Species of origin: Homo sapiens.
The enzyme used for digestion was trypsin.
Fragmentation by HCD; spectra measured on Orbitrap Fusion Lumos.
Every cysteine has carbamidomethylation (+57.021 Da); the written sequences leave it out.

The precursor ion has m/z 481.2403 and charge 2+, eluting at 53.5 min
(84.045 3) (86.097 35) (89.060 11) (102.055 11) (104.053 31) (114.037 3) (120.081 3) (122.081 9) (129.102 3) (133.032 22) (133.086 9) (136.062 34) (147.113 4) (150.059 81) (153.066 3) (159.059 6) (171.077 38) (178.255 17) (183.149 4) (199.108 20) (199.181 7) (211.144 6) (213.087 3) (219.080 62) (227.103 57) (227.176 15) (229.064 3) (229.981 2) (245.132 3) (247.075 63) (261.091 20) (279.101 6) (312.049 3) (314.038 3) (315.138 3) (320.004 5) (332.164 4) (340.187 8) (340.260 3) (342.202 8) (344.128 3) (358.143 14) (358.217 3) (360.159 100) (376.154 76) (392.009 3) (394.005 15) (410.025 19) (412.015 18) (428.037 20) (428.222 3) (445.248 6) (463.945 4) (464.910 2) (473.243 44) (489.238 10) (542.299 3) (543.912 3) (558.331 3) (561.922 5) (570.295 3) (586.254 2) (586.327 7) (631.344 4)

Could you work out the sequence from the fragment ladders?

The precursor appears at m/z 481.2403 with charge 2+; its neutral mass is 960.466 Da.

y series read C-terminus first; origin at water plus a proton (19.018):
y1 150.059: +131.041 = M
y2 279.101: +129.042 = E
y3 376.154: +97.053 = P
y4 489.238: +113.084 = L/I
End of the y ladder to MH+: 472.24 = an open gap

Take a proton (1.007) as the start and read the b series from the N-terminus:
b2 247.075: +246.068 = a gap that could be D + M
b3 360.159: +113.084 = L/I
b4 473.243: +113.084 = L/I
b5 586.327: +113.084 = L/I
From the last b ion to the whole peptide (MH+, less water): 357.14 = an open gap

These steps get as far as [246.068]LLLPEM, leaving the gaps open. L stands for leucine or isoleucine, which have the same mass.

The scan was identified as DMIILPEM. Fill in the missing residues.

246.068: DM, 246.067 by calculation
Its calculated mass is 960.466 Da, and the precursor gives 960.466.

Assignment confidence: almost certain
Annotated peaks: 360.159 [b3], 150.059 [y1], 376.154 [y3], 247.075 [b2], 219.080 [a2], 227.103 [int(PE)], 473.243 [b4], 86.097 [immonium L/I], 104.053 [immonium M], 199.108 [int(PE-CO)], 261.091 [y2-H2O], 227.176 [int(II)], 358.143 [y3-H2O], 102.055 [immonium E], 489.238 [y4], 340.187 [int(LPE)], 586.327 [b5], 199.181 [int(II-CO)], 279.101 [y2], 211.144 [int(LP)], 445.248 [a4], 332.164 [a3], 183.149 [int(LP-CO)], 340.260 [int(IIL)], 84.045 [immonium E-H2O], 245.132 [int(MI)], 558.331 [a5], 358.217 [int(MII)], 229.064 [b2-H2O]